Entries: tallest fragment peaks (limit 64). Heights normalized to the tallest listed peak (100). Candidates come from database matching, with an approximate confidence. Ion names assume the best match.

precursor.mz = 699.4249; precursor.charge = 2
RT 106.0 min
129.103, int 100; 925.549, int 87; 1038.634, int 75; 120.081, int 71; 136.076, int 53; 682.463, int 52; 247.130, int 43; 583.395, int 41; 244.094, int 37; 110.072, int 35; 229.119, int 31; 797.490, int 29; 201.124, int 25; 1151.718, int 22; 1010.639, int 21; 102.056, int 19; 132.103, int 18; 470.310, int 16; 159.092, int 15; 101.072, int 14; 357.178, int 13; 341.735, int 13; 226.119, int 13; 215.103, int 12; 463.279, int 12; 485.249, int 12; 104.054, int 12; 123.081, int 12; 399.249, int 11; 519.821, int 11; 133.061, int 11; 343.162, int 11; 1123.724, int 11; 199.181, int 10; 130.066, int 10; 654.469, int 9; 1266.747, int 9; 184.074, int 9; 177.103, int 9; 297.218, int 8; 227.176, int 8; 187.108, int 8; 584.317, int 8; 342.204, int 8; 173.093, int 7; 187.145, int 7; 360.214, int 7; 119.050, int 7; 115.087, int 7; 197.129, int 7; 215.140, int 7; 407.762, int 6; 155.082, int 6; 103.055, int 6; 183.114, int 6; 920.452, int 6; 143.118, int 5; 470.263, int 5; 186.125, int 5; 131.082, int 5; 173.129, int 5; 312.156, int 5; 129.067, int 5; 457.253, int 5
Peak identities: 132.103 (y1); 247.130 (y2); 360.214 (y3); 470.310 (b4); 583.395 (b5); 682.463 (b6); 341.735 (b6++); 797.490 (b7); 399.249 (b7++); 925.549 (b8); 463.279 (b8++); 1038.634 (b9); 519.821 (b9++); 1151.718 (b10); 1266.747 (b11); 229.119 (y2-H2O); 342.204 (y3-H2O); 654.469 (a6); 1010.639 (a9); 1123.724 (a10); 173.129 (int SL-CO); 183.114 (int SL-H2O); 187.108 (int VD-CO); 199.181 (int LL-CO); 201.124 (int SL); 215.103 (int VD); 227.176 (int LL); 244.094 (int DQ); 343.162 (int VDQ); 357.178 (int DQL); 470.263 (int DQLI); 101.072 (Imm-Q)
Top hit: RSLLLVDQLIDL, probability 0.99
PTMs: none | Theoretical neutral mass: 1396.8290 Da | Matched intensity: 58% | Residues the ladder does not order: R1-L4

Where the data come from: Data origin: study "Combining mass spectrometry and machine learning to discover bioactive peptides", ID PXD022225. The sample was prepared from Mus musculus. Undigested sample; no protease applied. Peptides were fragmented with HCD.